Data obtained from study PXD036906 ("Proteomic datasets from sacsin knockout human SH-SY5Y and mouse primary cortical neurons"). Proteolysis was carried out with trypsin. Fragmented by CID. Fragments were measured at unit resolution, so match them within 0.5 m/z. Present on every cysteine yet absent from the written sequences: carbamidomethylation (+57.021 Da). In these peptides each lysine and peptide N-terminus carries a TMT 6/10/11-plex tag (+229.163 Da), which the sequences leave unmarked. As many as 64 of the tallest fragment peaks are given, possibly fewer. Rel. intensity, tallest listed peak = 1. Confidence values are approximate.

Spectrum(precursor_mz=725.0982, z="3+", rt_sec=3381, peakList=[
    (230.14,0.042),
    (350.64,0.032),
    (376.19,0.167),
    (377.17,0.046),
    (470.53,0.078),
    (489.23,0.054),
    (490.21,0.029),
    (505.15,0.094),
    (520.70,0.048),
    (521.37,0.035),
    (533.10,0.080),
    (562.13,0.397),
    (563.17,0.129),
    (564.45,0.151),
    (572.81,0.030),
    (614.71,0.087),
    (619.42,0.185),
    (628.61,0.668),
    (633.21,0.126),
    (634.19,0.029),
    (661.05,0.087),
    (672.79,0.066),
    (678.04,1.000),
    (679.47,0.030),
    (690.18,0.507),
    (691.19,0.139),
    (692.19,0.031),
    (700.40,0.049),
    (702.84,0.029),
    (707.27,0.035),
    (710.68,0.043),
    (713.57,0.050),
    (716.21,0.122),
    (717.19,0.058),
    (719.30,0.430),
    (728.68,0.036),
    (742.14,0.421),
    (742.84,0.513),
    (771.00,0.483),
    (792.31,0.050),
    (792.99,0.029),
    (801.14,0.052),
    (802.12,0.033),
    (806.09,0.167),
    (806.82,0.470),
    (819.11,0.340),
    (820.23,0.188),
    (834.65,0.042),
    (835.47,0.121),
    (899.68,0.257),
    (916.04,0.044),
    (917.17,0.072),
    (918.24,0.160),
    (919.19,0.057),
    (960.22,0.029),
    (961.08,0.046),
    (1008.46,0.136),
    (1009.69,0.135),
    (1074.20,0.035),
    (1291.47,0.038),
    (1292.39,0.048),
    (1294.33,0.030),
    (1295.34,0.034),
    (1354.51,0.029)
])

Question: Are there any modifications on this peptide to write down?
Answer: No reportable modification.

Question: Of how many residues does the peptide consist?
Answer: The peptide has 15 residues.

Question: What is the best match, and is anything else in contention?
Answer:
1. IKPAATSQVEGAGEK (confidence 0.99)

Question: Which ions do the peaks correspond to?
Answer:
- b2++, 350.64
- y1, 376.19
- y1 isotope, 377.17
- y2, 505.15
- b6++, 520.70
- y3, 562.13
- y3 isotope, 563.17
- b7++, 564.45
- b8-H2O++, 619.42
- b8++, 628.61
- y4, 633.21
- y4 isotope, 634.19
- b9++, 678.04
- y5, 690.18
- y5 isotope, 691.19
- b2, 700.40
- parent-H2O+++, 719.30
- b10++, 742.84
- b11++, 771.00
- b12++, 806.82
- y6, 819.11
- y6 isotope, 820.23
- b13++, 835.47
- b14++, 899.68
- y14++, 916.04
- y7, 918.24
- y7 isotope, 919.19

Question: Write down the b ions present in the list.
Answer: b2, b6, b7, b8, b9, b10, b11, b12, b13 and b14.

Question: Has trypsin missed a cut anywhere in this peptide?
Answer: No, none.